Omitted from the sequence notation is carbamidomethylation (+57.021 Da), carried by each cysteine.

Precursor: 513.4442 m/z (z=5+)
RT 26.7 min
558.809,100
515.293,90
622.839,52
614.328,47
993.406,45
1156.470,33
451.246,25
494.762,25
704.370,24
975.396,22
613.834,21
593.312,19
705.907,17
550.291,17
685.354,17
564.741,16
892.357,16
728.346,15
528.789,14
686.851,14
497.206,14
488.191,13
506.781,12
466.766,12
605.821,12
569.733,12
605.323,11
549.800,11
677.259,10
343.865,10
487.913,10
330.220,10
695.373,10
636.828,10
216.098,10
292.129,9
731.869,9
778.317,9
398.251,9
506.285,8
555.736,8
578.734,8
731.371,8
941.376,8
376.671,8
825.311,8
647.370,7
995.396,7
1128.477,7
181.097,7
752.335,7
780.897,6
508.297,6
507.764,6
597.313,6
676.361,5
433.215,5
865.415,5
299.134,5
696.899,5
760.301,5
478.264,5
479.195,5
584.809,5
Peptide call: SGATCGRSDTYYQSPTGDRIRSK - 0.90
Molecular formula: C104H167N35O39S | Calculated mass: 2562.1881 Da | Error: -1.4 ppm | Source protein: Methyl-CpG-binding domain protein 1 (MBD1, Q9UIS9) | Species: Homo sapiens | Measured neutral mass: 2562.185 Da
Marked peaks: y5++ (330.22); y8++ (466.77); y9++ (515.29); y9+++ (343.87); y10++ (558.81); y11++ (622.84); y12++ (704.37); b3 (216.10); b9 (892.36); b10 (993.41); b10++ (497.21); b11 (1156.47); b11++ (578.73); y9-H2O++ (506.29); y9-NH3++ (506.78); y10-H2O++ (549.80); y10-NH3++ (550.29); y11-H2O++ (613.83); y11-NH3++ (614.33); b4-H2O (299.13); b8-NH3 (760.30); b10-H2O (975.40); b11-H2O++ (569.73); a11 (1128.48); int. YQ (292.13)

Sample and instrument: In terms of species, the sample is from Homo sapiens. Sample details: strain: U2OS; treatment: hydroxyurea; time: 24 h; extract: His10-SUMO-2 conjugate purification (denaturing). For digestion, trypsin was used. Acquired with HCD fragmentation.